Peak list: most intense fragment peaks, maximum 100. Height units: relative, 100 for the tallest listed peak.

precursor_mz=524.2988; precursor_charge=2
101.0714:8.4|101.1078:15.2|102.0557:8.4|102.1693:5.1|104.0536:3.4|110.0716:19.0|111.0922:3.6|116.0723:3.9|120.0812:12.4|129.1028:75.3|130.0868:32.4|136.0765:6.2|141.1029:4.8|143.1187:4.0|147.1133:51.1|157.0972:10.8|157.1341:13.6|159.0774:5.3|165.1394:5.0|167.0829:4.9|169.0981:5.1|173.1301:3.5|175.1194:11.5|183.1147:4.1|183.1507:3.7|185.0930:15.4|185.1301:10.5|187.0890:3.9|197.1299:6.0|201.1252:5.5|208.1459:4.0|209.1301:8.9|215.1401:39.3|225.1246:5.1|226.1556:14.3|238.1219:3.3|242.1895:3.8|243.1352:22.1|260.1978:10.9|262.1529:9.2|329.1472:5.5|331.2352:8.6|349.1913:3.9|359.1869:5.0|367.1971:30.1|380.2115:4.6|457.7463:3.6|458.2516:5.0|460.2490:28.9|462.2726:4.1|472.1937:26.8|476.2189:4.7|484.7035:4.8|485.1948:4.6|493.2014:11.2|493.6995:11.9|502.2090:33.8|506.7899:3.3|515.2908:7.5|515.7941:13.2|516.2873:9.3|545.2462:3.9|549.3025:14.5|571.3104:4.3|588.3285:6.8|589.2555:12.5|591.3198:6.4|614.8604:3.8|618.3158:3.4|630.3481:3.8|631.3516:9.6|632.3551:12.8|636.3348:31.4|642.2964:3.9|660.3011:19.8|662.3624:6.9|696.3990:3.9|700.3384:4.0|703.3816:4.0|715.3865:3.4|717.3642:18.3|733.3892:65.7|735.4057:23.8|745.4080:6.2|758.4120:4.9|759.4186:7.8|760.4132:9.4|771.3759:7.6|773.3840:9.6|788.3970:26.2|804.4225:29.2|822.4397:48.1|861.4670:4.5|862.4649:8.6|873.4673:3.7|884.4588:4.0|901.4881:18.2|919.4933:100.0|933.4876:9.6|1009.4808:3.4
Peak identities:
147.1133,y1 +K
260.1978,y2 +L
331.2352,y3 +A
735.4057,y6 +FQE
822.4397,y7 +S
919.4933,y8 +P
226.1556,b2 +KP
717.3642,b6
359.1869,b6^2+
788.3970,b7 +A
901.4881,b8 +L
129.1028,y1-18
130.0868,y1-17
242.1895,y2-18
571.3104,y5-17
804.4225,y7-18
208.1459,b2-18
209.1301,b2-17
700.3384,b6-17
771.3759,b7-17
884.4588,b8-17
101.1078,a1
515.2908,parent-18^2+
329.1472,int(QEA)
476.2189,int(FQEA)
660.3011,int(PSFQEA)
101.0714,Imm-Q
102.0557,Imm-E
120.0812,Imm-F
Call: KPSFQEALK
Match confidence: 0.99
Monoisotopic mass: 1046.5760 Da; Intensity explained: 45%; Backbone bonds with an ion: 6 of 8; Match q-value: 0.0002; Residues the ladder does not order: F4-E6

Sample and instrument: The material is from Saccharomyces cerevisiae. Conditions of this sample: material: mitochondria; genotype: fmp40 deletion; method: Orbitrap Exploris 480, DDA positive mode. Digestion: trypsin. The method of fragmentation was HCD.